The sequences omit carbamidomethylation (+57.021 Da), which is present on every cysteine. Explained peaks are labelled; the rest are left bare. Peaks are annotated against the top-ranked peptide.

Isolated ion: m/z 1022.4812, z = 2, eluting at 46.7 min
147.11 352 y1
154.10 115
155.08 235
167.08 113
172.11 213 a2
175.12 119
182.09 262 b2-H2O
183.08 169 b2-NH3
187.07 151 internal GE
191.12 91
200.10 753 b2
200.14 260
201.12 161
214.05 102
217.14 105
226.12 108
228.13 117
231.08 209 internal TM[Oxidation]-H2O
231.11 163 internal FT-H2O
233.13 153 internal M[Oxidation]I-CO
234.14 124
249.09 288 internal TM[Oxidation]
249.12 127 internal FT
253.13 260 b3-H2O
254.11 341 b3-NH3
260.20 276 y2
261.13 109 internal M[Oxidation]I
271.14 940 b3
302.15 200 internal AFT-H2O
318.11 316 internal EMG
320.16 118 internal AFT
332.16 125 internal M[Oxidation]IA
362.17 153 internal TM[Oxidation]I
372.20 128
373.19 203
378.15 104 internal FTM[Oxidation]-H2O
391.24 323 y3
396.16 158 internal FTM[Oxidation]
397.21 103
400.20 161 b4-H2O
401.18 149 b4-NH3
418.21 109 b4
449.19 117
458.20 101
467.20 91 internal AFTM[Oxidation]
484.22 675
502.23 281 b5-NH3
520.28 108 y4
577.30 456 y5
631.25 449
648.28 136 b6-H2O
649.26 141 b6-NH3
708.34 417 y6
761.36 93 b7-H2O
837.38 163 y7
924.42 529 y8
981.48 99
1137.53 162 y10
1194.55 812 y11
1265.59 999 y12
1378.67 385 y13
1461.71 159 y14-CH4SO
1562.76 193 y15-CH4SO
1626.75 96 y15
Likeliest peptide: QAAFTM[Oxidation]IAGNVSEMGEMIK
Est. probability: 99%
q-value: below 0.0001
Protein's organism: Aliivibrio salmonicida
Observed mass: 2042.948 Da

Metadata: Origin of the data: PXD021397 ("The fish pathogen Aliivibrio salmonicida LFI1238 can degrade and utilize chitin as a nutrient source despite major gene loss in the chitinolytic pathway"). The sample originates from Aliivibrio salmonicida LFI1238. The digest was prepared with trypsin. Run on Q Exactive, fragmented with HCD.